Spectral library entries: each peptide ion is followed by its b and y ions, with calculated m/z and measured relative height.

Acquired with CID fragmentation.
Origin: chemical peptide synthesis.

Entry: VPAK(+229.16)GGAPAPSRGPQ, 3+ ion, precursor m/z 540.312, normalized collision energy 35
> Mz 244.129 Int 1 "y2"
> Mz 268.166 Int 1 "b3"
> Mz 313.215 Int 5 "b4++"
> Mz 321.172 Int 22 "y6++"
> Mz 341.726 Int 2 "b5++"
> Mz 356.690 Int 28 "y7++"
> Mz 370.237 Int 9 "b6++"
> Mz 405.217 Int 42 "y8++"
> Mz 405.755 Int 87 "b7++"
> Mz 440.735 Int 15 "y9++"
> Mz 454.282 Int 5 "b8++"
> Mz 457.252 Int 3 "y4"
> Mz 469.246 Int 2 "y10++"
> Mz 489.800 Int 26 "b9++"
> Mz 497.757 Int 4 "y11++"
> Mz 544.284 Int 2 "y5"
> Mz 625.423 Int 1 "b4"
> Mz 641.337 Int 59 "y6"
> Mz 659.893 Int 3 "b12++"
> Mz 676.386 Int 12 "y12++"
> Mz 688.404 Int 3 "b13++"
> Mz 711.904 Int 17 "y13++"
> Mz 712.374 Int 17 "y7"
> Mz 736.930 Int 2 "b14++"
> Mz 739.466 Int 5 "b6"
> Mz 760.431 Int 2 "y14++"
> Mz 809.426 Int 100 "y8"
> Mz 810.503 Int 88 "b7"
> Mz 880.464 Int 5 "y9"
> Mz 937.485 Int 3 "y10"
> Mz 994.506 Int 4 "y11"

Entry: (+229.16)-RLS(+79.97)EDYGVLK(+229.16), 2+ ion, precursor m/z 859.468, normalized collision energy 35
> Mz 376.276 Int 29 "y1"
> Mz 386.271 Int 11 "b1"
> Mz 489.360 Int 18 "y2"
> Mz 499.355 Int 5 "b2"
> Mz 565.758 Int 3 "b7++"
> Mz 588.428 Int 8 "y3"
> Mz 610.294 Int 2 "y8++"
> Mz 645.450 Int 18 "y4"
> Mz 666.354 Int 5 "b3"
> Mz 666.836 Int 4 "y9++"
> Mz 671.834 Int 26 "b9++"
> Mz 795.396 Int 66 "b4"
> Mz 808.513 Int 100 "y5"
> Mz 910.423 Int 60 "b5"
> Mz 923.540 Int 19 "y6"
> Mz 1052.583 Int 17 "y7"
> Mz 1073.487 Int 10 "b6"
> Mz 1130.508 Int 5 "b7"
> Mz 1219.581 Int 6 "y8"
> Mz 1229.577 Int 10 "b8"
> Mz 1332.665 Int 5 "y9"
> Mz 1342.661 Int 18 "b9"

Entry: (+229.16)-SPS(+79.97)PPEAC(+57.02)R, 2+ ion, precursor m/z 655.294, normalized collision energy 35
> Mz 317.202 Int 9 "b1"
> Mz 406.187 Int 5 "y3"
> Mz 414.255 Int 2 "b2"
> Mz 535.229 Int 1 "y4"
> Mz 581.253 Int 7 "b3"
> Mz 632.282 Int 2 "y5"
> Mz 729.335 Int 100 "y6"
> Mz 896.333 Int 4 "y7"
> Mz 904.401 Int 3 "b6"
> Mz 993.386 Int 7 "y8"

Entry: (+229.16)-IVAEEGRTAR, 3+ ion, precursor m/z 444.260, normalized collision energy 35
> Mz 175.119 Int 10 "y1"
> Mz 246.156 Int 4 "y2"
> Mz 252.156 Int 2 "y4++"
> Mz 280.667 Int 100 "y5++"
> Mz 343.254 Int 21 "b1"
> Mz 345.188 Int 73 "y6++"
> Mz 347.204 Int 13 "y3"
> Mz 409.709 Int 2 "y7++"
> Mz 492.787 Int 5 "b7++"
> Mz 494.762 Int 13 "y9++"
> Mz 513.360 Int 24 "b3"
> Mz 543.311 Int 20 "b8++"
> Mz 560.326 Int 3 "y5"
> Mz 578.830 Int 21 "b9++"
> Mz 642.402 Int 45 "b4"
> Mz 771.445 Int 32 "b5"

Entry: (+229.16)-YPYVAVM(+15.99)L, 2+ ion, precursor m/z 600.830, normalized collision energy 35
> Mz 279.137 Int 53 "y2"
> Mz 378.206 Int 15 "y3"
> Mz 393.234 Int 5 "b1"
> Mz 449.243 Int 12 "y4"
> Mz 548.311 Int 8 "y5"
> Mz 653.350 Int 8 "b3"
> Mz 752.418 Int 30 "b4"
> Mz 808.427 Int 3 "y7"
> Mz 823.455 Int 40 "b5"
> Mz 922.524 Int 100 "b6"

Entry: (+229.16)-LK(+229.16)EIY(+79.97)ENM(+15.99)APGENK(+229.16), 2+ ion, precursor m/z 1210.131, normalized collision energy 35
> Mz 376.276 Int 16 "y1"
> Mz 490.319 Int 19 "y2"
> Mz 619.361 Int 5 "y3"
> Mz 676.383 Int 4 "y4"
> Mz 700.512 Int 17 "b2"
> Mz 714.881 Int 3 "b7++"
> Mz 773.435 Int 100 "y5"
> Mz 788.398 Int 2 "b8++"
> Mz 795.857 Int 2 "y11++"
> Mz 823.917 Int 1 "b9++"
> Mz 829.555 Int 23 "b3"
> Mz 844.473 Int 28 "y6"
> Mz 860.379 Int 4 "y12++"
> Mz 872.443 Int 5 "b10++"
> Mz 900.954 Int 2 "b11++"
> Mz 942.639 Int 17 "b4"
> Mz 965.475 Int 3 "b12++"
> Mz 991.508 Int 9 "y7"
> Mz 1022.497 Int 5 "b13++"
> Mz 1039.007 Int 17 "y13++"
> Mz 1105.551 Int 22 "y8"
> Mz 1185.668 Int 8 "b5"
> Mz 1234.594 Int 9 "y9"
> Mz 1314.711 Int 22 "b6"
> Mz 1428.754 Int 14 "b7"
> Mz 1477.623 Int 6 "y10"
> Mz 1575.789 Int 11 "b8"
> Mz 1590.707 Int 6 "y11"
> Mz 1646.827 Int 43 "b9"
> Mz 1800.901 Int 2 "b11"
> Mz 1929.943 Int 7 "b12"

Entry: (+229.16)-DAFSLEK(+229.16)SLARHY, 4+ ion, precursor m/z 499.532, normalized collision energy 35
> Mz 182.081 Int 4 "y1"
> Mz 273.643 Int 2 "y4++"
> Mz 319.140 Int 3 "y2"
> Mz 330.185 Int 9 "y5++"
> Mz 345.197 Int 5 "b1"
> Mz 368.556 Int 9 "y7+++"
> Mz 373.701 Int 25 "y6++"
> Mz 411.570 Int 27 "y8+++"
> Mz 416.234 Int 18 "b2"
> Mz 449.264 Int 13 "y9+++"
> Mz 475.241 Int 5 "y3"
> Mz 478.275 Int 24 "y10+++"
> Mz 527.298 Int 1 "y11+++"
> Mz 546.278 Int 76 "y4"
> Mz 550.977 Int 3 "y12+++"
> Mz 552.330 Int 74 "y7++"
> Mz 559.663 Int 14 "b11+++"
> Mz 563.303 Int 33 "b3"
> Mz 605.349 Int 64 "b12+++"
> Mz 616.851 Int 100 "y8++"
> Mz 625.363 Int 31 "b7++"
> Mz 650.335 Int 52 "b4"
> Mz 659.362 Int 35 "y5"
> Mz 668.879 Int 41 "b8++"
> Mz 673.393 Int 36 "y9++"
> Mz 716.909 Int 21 "y10++"
> Mz 725.421 Int 2 "b9++"
> Mz 746.394 Int 34 "y6"
> Mz 760.940 Int 1 "b10++"
> Mz 763.419 Int 17 "b5"
> Mz 838.990 Int 2 "b11++"
> Mz 892.461 Int 2 "b6"